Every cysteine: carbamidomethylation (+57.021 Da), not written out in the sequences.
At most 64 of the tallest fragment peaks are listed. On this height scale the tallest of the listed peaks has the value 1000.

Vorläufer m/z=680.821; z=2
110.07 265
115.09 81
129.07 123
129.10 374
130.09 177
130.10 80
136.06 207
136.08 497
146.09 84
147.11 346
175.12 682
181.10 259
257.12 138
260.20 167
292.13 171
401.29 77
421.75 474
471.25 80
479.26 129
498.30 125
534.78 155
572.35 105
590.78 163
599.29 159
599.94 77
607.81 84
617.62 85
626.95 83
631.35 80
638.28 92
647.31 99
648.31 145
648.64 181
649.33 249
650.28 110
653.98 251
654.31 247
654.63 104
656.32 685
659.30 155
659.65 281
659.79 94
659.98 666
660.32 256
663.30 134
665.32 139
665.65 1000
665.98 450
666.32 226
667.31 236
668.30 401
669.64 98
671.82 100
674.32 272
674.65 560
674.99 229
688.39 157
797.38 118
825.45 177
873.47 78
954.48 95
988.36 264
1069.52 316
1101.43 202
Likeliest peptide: YQDEHGEEILK
Estimated confidence: 99%
Residues whose order the peaks leave open: G6-E8
Ion assignments:
  147.11 y1
  260.20 y2
  688.39 y6
  825.45 y7
  954.48 y8
  1069.52 y9
  599.29 y10++
  292.13 b2
  988.36 b8
  1101.43 b9
  129.10 y1-H2O
  130.09 y1-NH3
  590.78 y10-NH3++
  671.82 parent-H2O++
  110.07 imm(H)
  136.08 imm(Y)

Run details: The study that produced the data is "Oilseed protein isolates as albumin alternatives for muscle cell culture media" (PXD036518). Sample details: organism: Brassica napus; material: rapeseed protein isolate; extract: alkaline extraction, acid precipitation, soluble at pH 7.2, ultrafiltration 3 kDa. Proteolysis: trypsin. Fragmentation: HCD; instrument: Orbitrap Exploris 480.